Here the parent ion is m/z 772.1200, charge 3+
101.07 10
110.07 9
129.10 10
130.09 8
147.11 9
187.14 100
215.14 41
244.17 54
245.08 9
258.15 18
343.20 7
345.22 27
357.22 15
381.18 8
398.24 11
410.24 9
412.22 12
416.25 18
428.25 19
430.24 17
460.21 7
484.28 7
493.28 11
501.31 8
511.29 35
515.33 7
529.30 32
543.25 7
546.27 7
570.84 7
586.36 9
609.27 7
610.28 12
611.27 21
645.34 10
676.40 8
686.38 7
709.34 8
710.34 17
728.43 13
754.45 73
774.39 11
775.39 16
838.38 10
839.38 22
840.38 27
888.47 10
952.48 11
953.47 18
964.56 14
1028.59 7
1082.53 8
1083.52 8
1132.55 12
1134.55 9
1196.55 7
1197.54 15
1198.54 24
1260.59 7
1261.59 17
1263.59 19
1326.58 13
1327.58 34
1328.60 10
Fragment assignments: 101.07 -> imm. Q, 110.07 -> imm. H, 129.10 -> y1-H2O, 130.09 -> y1-NH3, 147.11 -> y1, 187.14 -> y3 2+, 410.24 -> b8-NH3 2+, 570.84 -> y9 2+, 964.56 -> b9
Call: VRIPIEAGQPLHETRPFLIK
How sure: 60%
Lower-ranked matches: n/a

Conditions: The sample was prepared from Saccharomyces cerevisiae. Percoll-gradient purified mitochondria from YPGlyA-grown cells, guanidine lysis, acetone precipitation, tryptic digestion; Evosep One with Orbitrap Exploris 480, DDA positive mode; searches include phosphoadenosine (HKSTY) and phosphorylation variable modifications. The digesting enzyme was trypsin. MS/MS fragmentation: HCD.